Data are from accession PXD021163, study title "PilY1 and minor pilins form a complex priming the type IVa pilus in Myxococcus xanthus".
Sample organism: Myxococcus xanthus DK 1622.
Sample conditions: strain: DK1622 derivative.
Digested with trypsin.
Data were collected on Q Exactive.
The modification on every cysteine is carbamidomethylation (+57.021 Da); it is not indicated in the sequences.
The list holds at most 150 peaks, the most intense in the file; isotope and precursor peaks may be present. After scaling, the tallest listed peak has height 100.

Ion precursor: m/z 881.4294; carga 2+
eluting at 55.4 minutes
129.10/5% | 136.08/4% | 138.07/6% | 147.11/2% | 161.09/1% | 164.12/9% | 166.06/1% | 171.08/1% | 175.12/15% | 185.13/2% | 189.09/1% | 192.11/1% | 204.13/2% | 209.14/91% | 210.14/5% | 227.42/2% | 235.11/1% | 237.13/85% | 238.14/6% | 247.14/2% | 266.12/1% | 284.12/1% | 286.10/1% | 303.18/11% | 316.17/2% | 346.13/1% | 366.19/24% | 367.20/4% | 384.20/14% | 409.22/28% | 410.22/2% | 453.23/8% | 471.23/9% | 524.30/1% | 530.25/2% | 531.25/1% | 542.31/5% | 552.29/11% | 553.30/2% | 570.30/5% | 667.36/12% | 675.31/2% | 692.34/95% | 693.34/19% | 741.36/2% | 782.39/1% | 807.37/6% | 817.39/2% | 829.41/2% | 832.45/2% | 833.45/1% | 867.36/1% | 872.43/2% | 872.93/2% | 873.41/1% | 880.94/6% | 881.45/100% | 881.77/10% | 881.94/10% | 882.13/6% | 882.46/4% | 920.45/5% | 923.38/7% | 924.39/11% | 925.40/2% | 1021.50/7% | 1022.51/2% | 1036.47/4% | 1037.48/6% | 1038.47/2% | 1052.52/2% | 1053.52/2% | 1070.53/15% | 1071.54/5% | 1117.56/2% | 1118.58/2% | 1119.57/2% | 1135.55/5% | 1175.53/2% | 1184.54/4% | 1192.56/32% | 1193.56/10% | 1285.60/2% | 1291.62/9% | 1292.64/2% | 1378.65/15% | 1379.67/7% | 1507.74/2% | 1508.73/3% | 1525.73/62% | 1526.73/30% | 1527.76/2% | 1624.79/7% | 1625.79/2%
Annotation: 692.34 (y6), 209.14 (a2), 237.13 (b2), 1525.73 (y14), 1192.56 (y11), 1526.73 (y14 13C), 409.22 (y3), 366.19 (b3-H2O), 693.34 (y6 13C), 175.12 (y1), 1070.53 (b10), 1378.65 (y13), 384.20 (b3), 552.29 (b5-H2O), 1193.56 (y11 13C), 1291.62 (y12), 471.23 (b4), 453.23 (b4-H2O), 1624.79 (y15), 1021.50 (y9), 1379.67 (y13 13C), 807.37 (y7), 238.14 (b2 13C), 542.31 (a5), 920.45 (y8), 1135.55 (y10), 1071.54 (b10 13C), 570.30 (b5), 210.14 (a2 13C), 367.20 (b3-H2O 13C), 136.08 (Imm-Y), 872.93 (parent-H2O^2+ 13C), 1052.52 (b10-H2O), 1175.53 (y11-NH3), 675.31 (y6-NH3), 553.30 (b5-H2O 13C), 410.22 (y3 13C), 1053.52 (b10-H2O 13C), 1625.79 (y15 13C), 872.43 (parent-H2O^2+), 247.14 (internal VF), 741.36 (b7), 284.12 (internal DPA), 235.11 (internal FS)
Assignment: HVFSVGNTLDPADAYR - 0.99
Chemical formula: C78H116N22O25; Monoisotopic mass: 1760.8482 Da; Mass error: -2.2 ppm; Backbone bonds with an ion: 12 of 15; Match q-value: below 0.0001; Source protein: Peptidyl-dipeptidase Dcp (dcp, Q1DA16); Location: 690-705; Protein's organism: Myxococcus xanthus; Precursor neutral mass: 1760.844 Da